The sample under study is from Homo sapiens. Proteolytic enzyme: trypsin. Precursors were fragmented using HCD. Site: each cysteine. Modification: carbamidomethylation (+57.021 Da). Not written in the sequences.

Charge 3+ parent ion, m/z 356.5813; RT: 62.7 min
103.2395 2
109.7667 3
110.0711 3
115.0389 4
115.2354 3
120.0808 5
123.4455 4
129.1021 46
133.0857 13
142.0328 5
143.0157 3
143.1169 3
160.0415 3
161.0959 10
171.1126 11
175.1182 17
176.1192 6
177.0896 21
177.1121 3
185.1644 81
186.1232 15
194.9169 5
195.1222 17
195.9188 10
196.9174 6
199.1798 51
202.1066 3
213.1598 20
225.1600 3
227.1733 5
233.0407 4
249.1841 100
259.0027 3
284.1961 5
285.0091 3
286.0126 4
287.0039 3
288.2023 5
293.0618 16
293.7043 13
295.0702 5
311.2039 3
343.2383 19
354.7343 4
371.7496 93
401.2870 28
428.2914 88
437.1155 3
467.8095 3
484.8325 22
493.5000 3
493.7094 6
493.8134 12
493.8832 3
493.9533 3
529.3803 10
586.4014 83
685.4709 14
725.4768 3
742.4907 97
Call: VLIGVGKLLR
Chance of being right: 0.99
PTMs: none
Source protein: Splicing factor 3B subunit 3 (SF3B3, Q15393)
Position in protein: 959-968
Precursor neutral mass: 1066.722 Da
Assignments: y1 175.1182 | y2 288.2023 | y3 401.2870 | y4 529.3803 | y5 586.4014 | y5++ 293.7043 | y6 685.4709 | y6++ 343.2383 | y7 742.4907 | y7++ 371.7496 | y8++ 428.2914 | y9++ 484.8325 | b2 213.1598 | a2 185.1644 | internal IG-CO 143.1169 | internal IG 171.1126 | internal GK 186.1232 | internal LI-CO 199.1798 | internal LI 227.1733 | internal LIG 284.1961 | y1 M+1 176.1192